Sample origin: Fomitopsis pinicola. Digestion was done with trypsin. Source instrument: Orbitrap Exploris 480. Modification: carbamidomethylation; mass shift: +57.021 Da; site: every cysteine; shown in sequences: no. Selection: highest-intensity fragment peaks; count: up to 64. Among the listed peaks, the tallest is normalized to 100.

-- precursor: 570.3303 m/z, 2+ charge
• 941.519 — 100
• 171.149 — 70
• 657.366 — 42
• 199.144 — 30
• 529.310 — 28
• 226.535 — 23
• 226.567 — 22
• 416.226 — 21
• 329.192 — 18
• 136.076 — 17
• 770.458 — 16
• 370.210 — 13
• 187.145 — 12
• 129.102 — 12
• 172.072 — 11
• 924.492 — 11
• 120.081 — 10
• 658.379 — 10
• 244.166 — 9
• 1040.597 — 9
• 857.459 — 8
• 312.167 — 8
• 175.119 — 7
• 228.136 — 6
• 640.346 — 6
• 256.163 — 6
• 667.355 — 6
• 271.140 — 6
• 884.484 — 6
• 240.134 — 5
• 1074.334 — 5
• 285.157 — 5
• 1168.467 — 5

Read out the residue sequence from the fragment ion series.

Charge 2+ and m/z 570.3303 put the neutral mass of the precursor at 1138.646 Da.

Here is the y series, read from the C-terminus and starting from water plus a proton (19.018):
y1 175.119: +156.101 = R
y3 329.192: +154.073 = a gap that could be G + P
y4 416.226: +87.034 = S
y5 529.310: +113.084 = L/I
y6 657.366: +128.056 = Q
y7 770.458: +113.092 = L/I
y8 884.484: +114.026 = N
y9 941.519: +57.035 = G
y10 1040.597: +99.078 = V
Subtract the last y ion from the whole peptide (MH+): 99.06 = V

In the b series, reading runs from the N-terminus and begins at a proton (1.007):
b2 199.144: +198.137 = possibly V + V
b3 256.163: +57.019 = G
b4 370.210: +114.047 = N

These steps get as far as VVGNLQLS[gap 154.073]R, leaving the gaps open. Each L may be isoleucine.

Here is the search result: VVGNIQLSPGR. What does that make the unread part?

- PG: calculated 154.074, observed 154.073
Its calculated mass is 1138.646 Da, and the precursor gives 1138.646.

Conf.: very high
Identified fragments: {"941.519": "y9", "171.149": "a2", "657.366": "y6", "199.144": "b2", "529.310": "y5", "416.226": "y4", "329.192": "y3", "770.458": "y7", "370.210": "b4", "172.072": "internal GN", "924.492": "y9-NH3", "1040.597": "y10", "312.167": "y3-NH3", "175.119": "y1", "228.136": "internal NI", "640.346": "y6-NH3", "256.163": "b3", "271.140": "internal VGN", "884.484": "y8", "285.157": "internal GNI"}